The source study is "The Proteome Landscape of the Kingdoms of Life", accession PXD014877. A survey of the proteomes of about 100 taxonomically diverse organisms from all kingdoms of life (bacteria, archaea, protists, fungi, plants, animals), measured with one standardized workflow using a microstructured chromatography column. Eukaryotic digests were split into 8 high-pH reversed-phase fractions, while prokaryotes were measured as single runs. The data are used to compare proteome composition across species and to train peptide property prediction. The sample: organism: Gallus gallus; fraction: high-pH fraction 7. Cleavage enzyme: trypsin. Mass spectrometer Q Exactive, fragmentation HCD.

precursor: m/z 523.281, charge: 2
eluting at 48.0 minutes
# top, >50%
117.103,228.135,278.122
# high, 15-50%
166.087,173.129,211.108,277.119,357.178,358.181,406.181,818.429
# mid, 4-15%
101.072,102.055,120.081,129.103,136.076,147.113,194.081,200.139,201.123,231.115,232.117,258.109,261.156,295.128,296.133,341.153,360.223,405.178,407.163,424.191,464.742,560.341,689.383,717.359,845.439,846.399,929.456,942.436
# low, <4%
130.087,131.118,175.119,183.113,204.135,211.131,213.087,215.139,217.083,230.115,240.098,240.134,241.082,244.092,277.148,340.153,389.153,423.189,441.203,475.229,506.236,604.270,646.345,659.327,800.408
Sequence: VQEESIVGGK
Probability correct: 99%
Formula: C44H76N12O17; Monoisotopic mass: 1044.5451 Da; Measured neutral mass: 1044.547 Da
Assignments:
- y1, 147.113
- y2, 204.135
- y3, 261.156
- y4, 360.223
- y6, 560.341
- y7, 689.383
- y8, 818.429
- b2, 228.135
- b3, 357.178
- y1-H2O, 129.103
- y1-NH3, 130.087
- y8-H2O, 800.408
- y9-NH3, 929.456
- y9-H2O++, 464.742
- b2-NH3, 211.108
- b3-NH3, 340.153
- a2, 200.139
- imm Q, 101.072
- imm E, 102.055